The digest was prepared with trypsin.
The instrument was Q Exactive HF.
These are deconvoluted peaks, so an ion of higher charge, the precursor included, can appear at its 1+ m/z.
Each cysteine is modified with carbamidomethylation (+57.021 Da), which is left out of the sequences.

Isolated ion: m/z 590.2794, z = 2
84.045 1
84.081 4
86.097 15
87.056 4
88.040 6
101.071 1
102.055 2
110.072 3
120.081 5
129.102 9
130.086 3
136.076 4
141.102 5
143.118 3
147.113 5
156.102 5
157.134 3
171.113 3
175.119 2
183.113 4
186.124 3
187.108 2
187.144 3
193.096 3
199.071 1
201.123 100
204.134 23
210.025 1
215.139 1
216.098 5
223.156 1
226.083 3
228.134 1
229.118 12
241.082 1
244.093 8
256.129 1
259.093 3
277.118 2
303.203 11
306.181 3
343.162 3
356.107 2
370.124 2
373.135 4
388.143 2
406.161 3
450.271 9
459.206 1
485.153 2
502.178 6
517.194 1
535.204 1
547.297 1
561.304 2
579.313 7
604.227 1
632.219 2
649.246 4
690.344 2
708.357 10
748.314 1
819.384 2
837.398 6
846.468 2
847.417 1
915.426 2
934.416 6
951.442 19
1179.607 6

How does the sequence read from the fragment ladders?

The precursor is at m/z 590.2794, its charge is 2+, and its neutral mass is 1178.544 Da.

y-ion series, C-terminus onward, starting at 19.018 (water plus a proton):
y1 147.113: +128.095 = K
y2 204.134: +57.021 = G
y3 303.203: +99.069 = V
y4 450.271: +147.068 = F
y5 579.313: +129.042 = E
y6 708.357: +129.044 = E
y7 837.398: +129.041 = E
y8 951.442: +114.044 = N
MH+ exceeds the last y ion by 228.11, corresponding to a gap that fits D + L/I, or E + V, or M + P (order open)

For the b series, read from the N-terminus and start from a proton (1.007):
b2 229.118: +228.111 = a gap that fits D + L/I, or E + V, or M + P (order open)
b3 343.162: +114.044 = N

Putting the steps together: [228.111 Da]NEEEFVGK. This is not a full sequence.

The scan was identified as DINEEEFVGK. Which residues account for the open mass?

- DI: calculated 228.111, observed 228.111
Total: 1178.546 Da calculated, 1178.544 Da from the precursor.

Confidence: 99%
Fragment assignments: imm E-H2O 84.045; imm K-NH3 84.081; imm L/I 86.097; imm N 87.056; a1+ 88.040; imm E 102.055; imm F 120.081; y1-H2O+ 129.102; y1-NH3+ 130.086; y1+ 147.113; y2-H2O+ 186.124; y2-NH3+ 187.108; a2+ 201.123; y2+ 204.134; int. NE-CO 216.098; int. NE-H2O 226.083; int. IN 228.134; b2+ 229.118; int. EE-H2O 241.082; int. NE 244.093; int. EE 259.093; int. EF 277.118; y3+ 303.203; b3+ 343.162; int. NEE 373.135; int. EEF 406.161; y4+ 450.271; int. NEEE 502.178; int. EEEF 535.204; y5-H2O+ 561.304; y5+ 579.313; y6-H2O+ 690.344; y6+ 708.357; y7-H2O+ 819.384; y7+ 837.398; y8-NH3+ 934.416; y8+ 951.442